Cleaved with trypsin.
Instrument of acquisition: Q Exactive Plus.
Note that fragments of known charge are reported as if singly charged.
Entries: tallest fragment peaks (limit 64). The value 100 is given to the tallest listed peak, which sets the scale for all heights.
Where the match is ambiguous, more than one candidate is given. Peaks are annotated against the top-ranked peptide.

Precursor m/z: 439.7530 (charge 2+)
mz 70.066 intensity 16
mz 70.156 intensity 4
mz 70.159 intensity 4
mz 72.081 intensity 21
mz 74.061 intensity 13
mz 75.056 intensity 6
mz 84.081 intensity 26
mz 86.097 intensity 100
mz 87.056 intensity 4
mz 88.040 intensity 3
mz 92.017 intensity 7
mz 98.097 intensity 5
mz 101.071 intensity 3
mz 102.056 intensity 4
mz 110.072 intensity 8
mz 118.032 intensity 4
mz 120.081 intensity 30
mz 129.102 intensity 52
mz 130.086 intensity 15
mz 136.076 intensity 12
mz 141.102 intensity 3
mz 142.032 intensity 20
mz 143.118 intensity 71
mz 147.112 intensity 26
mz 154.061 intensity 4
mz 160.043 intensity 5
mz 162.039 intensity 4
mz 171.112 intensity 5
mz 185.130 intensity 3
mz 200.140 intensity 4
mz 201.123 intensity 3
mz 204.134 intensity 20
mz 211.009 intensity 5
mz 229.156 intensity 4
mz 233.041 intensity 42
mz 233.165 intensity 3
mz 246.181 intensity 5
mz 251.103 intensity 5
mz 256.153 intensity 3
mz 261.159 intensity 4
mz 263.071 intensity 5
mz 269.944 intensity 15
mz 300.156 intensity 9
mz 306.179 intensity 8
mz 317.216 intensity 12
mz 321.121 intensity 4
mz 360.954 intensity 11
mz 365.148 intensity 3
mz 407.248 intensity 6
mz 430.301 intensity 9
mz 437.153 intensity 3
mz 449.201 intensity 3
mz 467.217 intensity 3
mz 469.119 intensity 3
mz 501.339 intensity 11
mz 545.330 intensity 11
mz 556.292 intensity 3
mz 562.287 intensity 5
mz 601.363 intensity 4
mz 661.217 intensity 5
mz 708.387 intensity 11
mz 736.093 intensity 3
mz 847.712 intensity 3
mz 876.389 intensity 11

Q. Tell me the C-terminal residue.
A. Lysine, K.

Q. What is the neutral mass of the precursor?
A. 877.491 Da, from (m/z − 1.00728) × 2.

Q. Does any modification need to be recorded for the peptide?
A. Reportable modification: yes; carbamidomethylation on the N-terminus.

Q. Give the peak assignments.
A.
y1 +K 147.112
y2 +V 246.181
y3 +A 317.216
y4 +I 430.301
y5 +D 545.330
y6 +Y 708.387
b1 +(cam)-L 171.112
b3 +YD 449.201
b4 +I 562.287
y1-H2O 129.102
y1-NH3 130.086
y2-NH3 229.156
a1 143.118
a2 306.179
int. IA 185.130
int. DIA 300.156
immonium V 72.081
immonium K-NH3 84.081
immonium L/I 86.097
immonium D 88.040
immonium Y 136.076

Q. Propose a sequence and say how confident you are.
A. (cam)-LYDIAVK
Confidence: 90%
Lower-ranked matches: none

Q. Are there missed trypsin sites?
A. None.

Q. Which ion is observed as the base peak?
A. m/z 86.097 is immonium L/I: the immonium ion of leucine or isoleucine.

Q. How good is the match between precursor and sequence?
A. The calculated m/z equals 439.7527; accordingly, the error equals +0.6 ppm.